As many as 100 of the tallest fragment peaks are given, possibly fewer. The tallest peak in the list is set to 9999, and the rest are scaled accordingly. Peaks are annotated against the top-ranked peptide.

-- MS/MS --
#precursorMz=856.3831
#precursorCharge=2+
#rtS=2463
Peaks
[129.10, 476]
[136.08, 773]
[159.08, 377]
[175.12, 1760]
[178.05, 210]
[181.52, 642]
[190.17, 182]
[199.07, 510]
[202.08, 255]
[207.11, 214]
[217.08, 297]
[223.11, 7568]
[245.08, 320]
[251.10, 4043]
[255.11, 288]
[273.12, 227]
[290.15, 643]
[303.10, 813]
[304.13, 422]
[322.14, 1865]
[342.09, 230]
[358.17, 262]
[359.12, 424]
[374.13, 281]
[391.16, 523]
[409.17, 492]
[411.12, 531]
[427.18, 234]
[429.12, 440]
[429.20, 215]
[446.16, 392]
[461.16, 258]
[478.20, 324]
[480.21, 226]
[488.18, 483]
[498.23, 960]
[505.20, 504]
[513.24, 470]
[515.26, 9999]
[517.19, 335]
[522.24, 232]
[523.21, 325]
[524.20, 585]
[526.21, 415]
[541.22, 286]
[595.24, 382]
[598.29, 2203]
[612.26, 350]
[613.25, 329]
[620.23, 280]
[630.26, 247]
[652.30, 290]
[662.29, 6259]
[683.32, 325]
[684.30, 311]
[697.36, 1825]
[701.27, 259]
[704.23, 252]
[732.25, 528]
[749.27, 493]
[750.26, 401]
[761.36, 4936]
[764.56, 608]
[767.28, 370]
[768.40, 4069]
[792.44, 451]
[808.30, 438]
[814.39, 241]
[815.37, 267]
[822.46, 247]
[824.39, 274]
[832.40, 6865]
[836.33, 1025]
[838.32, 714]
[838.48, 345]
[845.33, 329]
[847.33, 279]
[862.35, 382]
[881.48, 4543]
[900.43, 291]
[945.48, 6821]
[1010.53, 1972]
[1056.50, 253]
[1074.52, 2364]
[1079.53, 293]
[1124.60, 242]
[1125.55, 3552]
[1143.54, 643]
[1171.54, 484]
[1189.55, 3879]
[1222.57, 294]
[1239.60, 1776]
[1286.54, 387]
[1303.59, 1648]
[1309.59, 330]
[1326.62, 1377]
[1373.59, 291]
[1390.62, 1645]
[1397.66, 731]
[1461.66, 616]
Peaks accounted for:
ion	m/z
imm(Y)	136.08
internal-AS	159.08
y1+	175.12
internal-SN	202.08
internal-N[Deamidated]E-CO	217.08
a2+	223.11
internal-N[Deamidated]E	245.08
b2+	251.10
y2-NH3+	273.12
y2+	290.15
b3-H2O+	304.13
b3+	322.14
internal-NN[Deamidated]E	359.12
b4-H2O+	391.16
b4+	409.17
internal-N[Deamidated]ELA	429.20
internal-M[Oxidation]PQD	488.18
y4-NH3+	498.23
b5-H2O+	505.20
y4+	515.26
b5+	523.21
y5-CH4SO+	598.29
b6-H2O+	620.23
y11++	652.30
y5+	662.29
y6-CH4SO+	697.36
b7-H2O+	749.27
b7-NH3+	750.26
y6+	761.36
y7-CH4SO+	768.40
y7-H2O+	814.39
y7-NH3+	815.37
precursor-CH4SO++	824.39
y7+	832.40
b8-H2O+	862.35
y8-CH4SO+	881.48
y8+	945.48
y9-CH4SO+	1010.53
y9+	1074.52
y10-CH4SO+	1125.55
y10-H2O+	1171.54
y10+	1189.55
y11-CH4SO+	1239.60
y11+	1303.59
y12-CH4SO+	1326.62
y12-NH3+	1373.59
y12+	1390.62
y13-CH4SO+	1397.66
y13+	1461.66
Ranked matches:
* SYASNN[Deamidated]ELAVM[Oxidation]PQDR (99%)
Molecular formula: C70H110N20O28S | Precursor mass error: -0.2 ppm | Bond coverage: 12 of 14 | From protein: PsbP domain-containing protein 1 (KIW84_030677, A0A9D5AUA0)

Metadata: The sample under study is from Lathyrus oleraceus. Protease used: trypsin. Which instrument? Orbitrap Eclipse.